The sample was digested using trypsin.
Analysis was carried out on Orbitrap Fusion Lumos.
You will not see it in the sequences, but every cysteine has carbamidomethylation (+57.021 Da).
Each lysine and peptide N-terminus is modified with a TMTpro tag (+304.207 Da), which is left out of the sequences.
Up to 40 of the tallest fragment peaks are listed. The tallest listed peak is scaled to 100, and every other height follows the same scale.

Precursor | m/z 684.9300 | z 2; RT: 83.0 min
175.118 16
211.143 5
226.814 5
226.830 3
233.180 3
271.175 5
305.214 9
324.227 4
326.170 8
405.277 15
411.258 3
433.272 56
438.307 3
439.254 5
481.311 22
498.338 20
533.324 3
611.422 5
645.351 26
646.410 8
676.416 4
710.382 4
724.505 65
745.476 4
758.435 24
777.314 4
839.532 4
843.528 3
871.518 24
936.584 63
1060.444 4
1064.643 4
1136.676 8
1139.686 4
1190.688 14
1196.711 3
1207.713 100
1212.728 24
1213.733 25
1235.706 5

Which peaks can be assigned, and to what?
175.118,y1+
211.143,int(IP)
271.175,y2-NH3+
305.214,tag ion
324.227,int(LIP)
326.170,int(PDL)
405.277,a1+
433.272,b1+
439.254,int(PDLI)
481.311,y4-NH3+
498.338,y4+
611.422,y5+
645.351,b3+
676.416,precursor-NH3++
724.505,y6+
758.435,b4+
839.532,y7+
843.528,a5+
871.518,b5+
936.584,y8+

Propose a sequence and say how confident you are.
QPDLIPLLR (0.99)

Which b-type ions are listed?
b1, b3, b4 and b5.

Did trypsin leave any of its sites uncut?
No missed cleavages.

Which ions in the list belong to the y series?
y1, y4, y5, y6, y7 and y8.

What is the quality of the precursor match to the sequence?
Calculation gives m/z 684.9303, hence an error of -0.5 ppm.